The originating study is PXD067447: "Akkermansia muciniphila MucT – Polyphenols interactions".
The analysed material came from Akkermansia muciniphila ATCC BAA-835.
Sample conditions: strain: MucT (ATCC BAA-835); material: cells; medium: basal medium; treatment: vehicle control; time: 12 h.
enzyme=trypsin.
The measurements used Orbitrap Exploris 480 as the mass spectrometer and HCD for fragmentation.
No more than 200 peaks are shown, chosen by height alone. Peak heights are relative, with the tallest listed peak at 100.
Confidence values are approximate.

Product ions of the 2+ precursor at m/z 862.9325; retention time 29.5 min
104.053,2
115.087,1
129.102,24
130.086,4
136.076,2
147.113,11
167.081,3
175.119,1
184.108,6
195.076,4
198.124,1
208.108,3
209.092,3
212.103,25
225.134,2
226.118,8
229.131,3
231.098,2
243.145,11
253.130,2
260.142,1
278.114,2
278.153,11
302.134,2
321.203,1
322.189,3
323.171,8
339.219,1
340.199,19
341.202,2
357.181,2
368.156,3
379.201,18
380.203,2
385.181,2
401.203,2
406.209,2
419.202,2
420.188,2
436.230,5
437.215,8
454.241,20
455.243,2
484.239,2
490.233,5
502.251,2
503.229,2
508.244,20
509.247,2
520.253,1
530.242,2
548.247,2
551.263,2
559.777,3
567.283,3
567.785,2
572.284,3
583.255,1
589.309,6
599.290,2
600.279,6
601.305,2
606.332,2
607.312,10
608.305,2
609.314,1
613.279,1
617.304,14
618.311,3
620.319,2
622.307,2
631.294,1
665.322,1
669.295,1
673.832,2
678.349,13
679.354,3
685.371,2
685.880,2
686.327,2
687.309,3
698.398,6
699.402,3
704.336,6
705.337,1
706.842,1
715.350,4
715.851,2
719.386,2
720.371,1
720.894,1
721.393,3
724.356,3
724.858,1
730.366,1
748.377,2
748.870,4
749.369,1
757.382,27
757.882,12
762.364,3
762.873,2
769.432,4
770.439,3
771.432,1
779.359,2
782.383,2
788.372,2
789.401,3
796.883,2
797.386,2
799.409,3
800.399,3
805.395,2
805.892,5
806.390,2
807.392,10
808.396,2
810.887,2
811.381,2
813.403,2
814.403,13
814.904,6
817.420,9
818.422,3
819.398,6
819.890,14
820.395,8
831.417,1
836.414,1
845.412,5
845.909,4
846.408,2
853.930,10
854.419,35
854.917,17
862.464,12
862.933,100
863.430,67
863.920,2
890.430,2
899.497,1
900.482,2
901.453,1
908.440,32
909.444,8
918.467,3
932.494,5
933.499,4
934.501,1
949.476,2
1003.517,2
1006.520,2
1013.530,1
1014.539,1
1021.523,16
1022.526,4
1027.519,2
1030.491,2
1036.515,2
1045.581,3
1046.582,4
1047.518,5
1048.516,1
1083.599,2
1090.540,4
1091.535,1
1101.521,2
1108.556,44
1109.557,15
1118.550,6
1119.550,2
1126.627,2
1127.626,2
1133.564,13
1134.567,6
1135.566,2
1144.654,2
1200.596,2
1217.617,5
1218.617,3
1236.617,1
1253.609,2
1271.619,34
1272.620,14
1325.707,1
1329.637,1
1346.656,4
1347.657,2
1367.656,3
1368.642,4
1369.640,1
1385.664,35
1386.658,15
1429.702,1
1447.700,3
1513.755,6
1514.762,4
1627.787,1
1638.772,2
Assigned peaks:
862.933,precursor++
863.430,precursor++ isotope
1108.556,y(10)
854.419,precursor-NH3++
1385.664,y(12)
1271.619,y(11)
908.440,y(8)
757.382,y(13)++
212.103,b(2)
129.102,y(1)-H2O
454.241,b(4)
508.244,y(4)
340.199,b(3)
379.201,y(3)
854.917,precursor-NH3++ isotope
1021.523,y(9)
1386.658,y(12) isotope
1109.557,y(10) isotope
617.304,b(5)
1272.620,y(11) isotope
678.349,y(6)
814.403,y(14)++
757.882,y(13)++ isotope
278.153,y(2)
243.145,int. NK
147.113,y(1)
853.930,precursor-H2O++
607.312,y(5)
807.392,y(7)
817.420,b(7)
323.171,b(3)-NH3
437.215,b(4)-NH3
909.444,y(8) isotope
589.309,a(5)
600.279,b(5)-NH3
814.904,y(14)++ isotope
1513.755,y(13)
704.336,b(6)
184.108,a(2)
1118.550,b(10)
1217.617,b(11)
436.230,b(4)-H2O
490.233,y(4)-H2O
1047.518,b(9)
805.892,y(14)-NH3++
1346.656,b(12)
1022.526,y(9) isotope
1090.540,y(10)-H2O
195.076,b(2)-NH3
130.086,y(1)-NH3
748.870,y(13)-NH3++
1514.762,y(13) isotope
715.350,b(13)-H2O++
1368.642,y(12)-NH3
559.777,b(10)++
800.399,b(7)-NH3
918.467,b(8)
818.422,b(7) isotope
1367.656,y(12)-H2O
322.189,b(3)-H2O
724.356,b(13)++
799.409,b(7)-H2O
1218.617,b(11) isotope
1447.700,b(13)
687.309,b(6)-NH3
618.311,b(5) isotope
679.354,y(6) isotope
455.243,b(4) isotope
806.390,y(14)-NH3++ isotope
890.430,y(8)-H2O
748.377,y(13)-H2O++
551.263,b(10)-NH3++
104.053,imm. M
715.851,b(13)-H2O++ isotope
1253.609,y(11)-H2O
509.247,y(4) isotope
1101.521,b(10)-NH3
673.832,b(12)++
401.203,int. TEAV
808.396,y(7) isotope
302.134,int. TEA
686.327,b(6)-H2O
380.203,y(3) isotope
1347.657,b(12) isotope
136.076,imm. Y
278.114,int. NY
1003.517,y(9)-H2O
1200.596,b(11)-NH3
231.098,int. TE
805.395,y(14)-H2O++
1030.491,b(9)-NH3
406.209,int. KNY
341.202,b(3) isotope
1119.550,b(10) isotope
599.290,b(5)-H2O
1091.535,y(10)-H2O isotope
749.369,y(13)-NH3++ isotope
1329.637,b(12)-NH3
1048.516,b(9) isotope
1627.787,y(14)
520.253,int. NKNY
1369.640,y(12)-NH3 isotope
260.142,y(2)-H2O
705.337,b(6) isotope
724.858,b(13)++ isotope
1429.702,b(13)-H2O
665.322,b(12)-NH3++
Peptide: PNKNYSITEAVETMK (prob. 0.99)
Elemental formula: C74H121N19O26S
Calculated monoisotopic mass: 1723.8451 Da
Precursor mass error: +3.1 ppm
Explained intensity: 79%
Bond coverage: 14 of 14
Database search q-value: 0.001
Organism: Akkermansia muciniphila
Peptide ends: one end was not made by the enzyme
Order not fixed by the main ion series: none